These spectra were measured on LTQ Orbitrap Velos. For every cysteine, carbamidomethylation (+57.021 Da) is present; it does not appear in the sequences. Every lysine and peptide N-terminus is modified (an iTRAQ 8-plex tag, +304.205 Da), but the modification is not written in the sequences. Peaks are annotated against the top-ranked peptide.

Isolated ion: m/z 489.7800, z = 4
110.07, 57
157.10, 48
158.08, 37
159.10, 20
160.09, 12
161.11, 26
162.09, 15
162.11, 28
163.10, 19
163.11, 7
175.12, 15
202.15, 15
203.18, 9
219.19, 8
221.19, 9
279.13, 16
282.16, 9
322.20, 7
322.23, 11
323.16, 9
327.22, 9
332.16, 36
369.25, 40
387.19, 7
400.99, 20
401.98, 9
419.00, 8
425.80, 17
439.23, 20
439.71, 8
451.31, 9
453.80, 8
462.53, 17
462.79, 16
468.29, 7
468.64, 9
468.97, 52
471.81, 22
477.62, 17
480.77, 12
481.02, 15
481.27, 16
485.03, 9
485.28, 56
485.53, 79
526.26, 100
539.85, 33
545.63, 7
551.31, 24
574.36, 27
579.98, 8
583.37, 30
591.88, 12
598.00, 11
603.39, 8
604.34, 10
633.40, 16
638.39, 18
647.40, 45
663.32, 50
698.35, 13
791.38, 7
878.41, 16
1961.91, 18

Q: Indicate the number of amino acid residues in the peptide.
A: Its length is 11 residues.

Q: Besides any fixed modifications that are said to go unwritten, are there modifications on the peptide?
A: No, there is none to report.

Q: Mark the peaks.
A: y1 +R (175.12), y3 +TY (439.23), y4 +S (526.26), y5 +H (663.32), y5²⁺ (332.16), y6 +Q (791.38), y7 +S (878.41), y7²⁺ (439.71), b1²⁺ +K (369.25), b2²⁺ +I (425.80), b4²⁺ +EV (539.85), b5²⁺ +S (583.37), b6²⁺ +Q (647.40), b7³⁺ +H (477.62), y5-H2O²⁺ (323.16), y6-H2O²⁺ (387.19), b5-H2O²⁺ (574.36), b6-H2O²⁺ (638.39), p-H2O⁴⁺ (485.28), p-NH3⁴⁺ (485.53), immonium H (110.07)

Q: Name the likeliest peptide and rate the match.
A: KIEVSQHSTYR
Confidence: 0.99
Next best: -

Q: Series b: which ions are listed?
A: b1, b2, b4, b5, b6 and b7.

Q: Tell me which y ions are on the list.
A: y1, y3, y4, y5, y6 and y7.

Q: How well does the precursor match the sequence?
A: Expected m/z 489.7835; deviation -7.2 ppm.

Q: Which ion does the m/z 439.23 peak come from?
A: At m/z 439.23: y3, corresponding to the last 3 residues (TYR), charge 1+.